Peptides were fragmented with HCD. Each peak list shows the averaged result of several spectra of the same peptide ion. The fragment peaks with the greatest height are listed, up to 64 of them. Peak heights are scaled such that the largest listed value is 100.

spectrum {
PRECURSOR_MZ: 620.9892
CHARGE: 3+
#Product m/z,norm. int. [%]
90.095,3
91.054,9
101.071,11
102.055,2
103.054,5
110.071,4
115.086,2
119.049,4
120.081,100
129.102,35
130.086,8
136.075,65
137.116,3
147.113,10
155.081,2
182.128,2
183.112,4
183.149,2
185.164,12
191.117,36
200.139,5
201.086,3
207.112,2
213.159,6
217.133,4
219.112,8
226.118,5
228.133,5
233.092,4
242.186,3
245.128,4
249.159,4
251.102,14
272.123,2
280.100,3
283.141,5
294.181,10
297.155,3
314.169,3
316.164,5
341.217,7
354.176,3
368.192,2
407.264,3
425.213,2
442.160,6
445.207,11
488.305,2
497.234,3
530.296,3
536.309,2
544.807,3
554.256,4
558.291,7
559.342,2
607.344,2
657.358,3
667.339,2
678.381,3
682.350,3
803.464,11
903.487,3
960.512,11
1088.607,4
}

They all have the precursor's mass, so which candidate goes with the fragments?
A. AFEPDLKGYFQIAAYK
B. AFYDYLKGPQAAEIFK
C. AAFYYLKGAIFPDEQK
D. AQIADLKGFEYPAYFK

Select B (AFYDYLKGPQAAEIFK). Count the b and y ions that match: 4 for A, 11 for B, 1 for C and 3 for D.

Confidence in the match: 99%
Fragment ions: y1 at 147.11 | y2 at 294.18 | y3 at 407.26 | y4 at 536.31 | y5 at 607.34 | y6 at 678.38 | y8 at 903.49 | y9 at 960.51 | y10 at 1088.61 | y10++ at 544.81 | b2 at 219.11 | y1-H2O at 129.10 | y1-NH3 at 130.09 | a2 at 191.12 | a3 at 354.18 | int(GP) at 155.08 | int(AE) at 201.09 | int(PQ) at 226.12 | int(LK) at 242.19 | int(AAE) at 272.12 | int(GPQ) at 283.14 | int(PQA) at 297.16 | int(AEI) at 314.17 | int(PQAA) at 368.19 | int(YDY) at 442.16 | int(PQAAE) at 497.23 | immonium Q at 101.07 | immonium E at 102.06 | immonium F at 120.08 | immonium Y at 136.08